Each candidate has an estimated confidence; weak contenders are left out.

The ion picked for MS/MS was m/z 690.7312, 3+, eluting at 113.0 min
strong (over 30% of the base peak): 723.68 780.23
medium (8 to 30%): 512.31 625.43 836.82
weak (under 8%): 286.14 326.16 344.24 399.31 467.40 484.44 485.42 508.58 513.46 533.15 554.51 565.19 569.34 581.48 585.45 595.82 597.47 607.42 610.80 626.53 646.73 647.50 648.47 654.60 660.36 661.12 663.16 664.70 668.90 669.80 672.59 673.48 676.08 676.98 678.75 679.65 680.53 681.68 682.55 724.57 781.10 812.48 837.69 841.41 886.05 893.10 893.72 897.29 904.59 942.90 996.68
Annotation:
399.31 → b4
484.44 → a5
512.31 → b5
513.46 → b5 M+1
581.48 → y5-NH3
597.47 → a6
607.42 → b6-H2O
625.43 → b6
626.53 → b6 M+1
682.55 → b7
723.68 → y12++
780.23 → y13++
836.82 → y14++
893.10 → y15++
Candidates, best first:
* ADVLLLGPQVRYM(ox)LPQLK	0.98
Chemical formula: C95H160N24O25S; Explained intensity: 73%; Protein's organism: Bacillus subtilis; Order not fixed by the main ion series: A1-V3, P8-K18

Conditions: Material from Bacillus subtilis subsp. subtilis str. 168 was analysed. Peptides were produced with trypsin as the protease. MS2 fragmentation method: CID. Fragment tolerance: 0.5 m/z.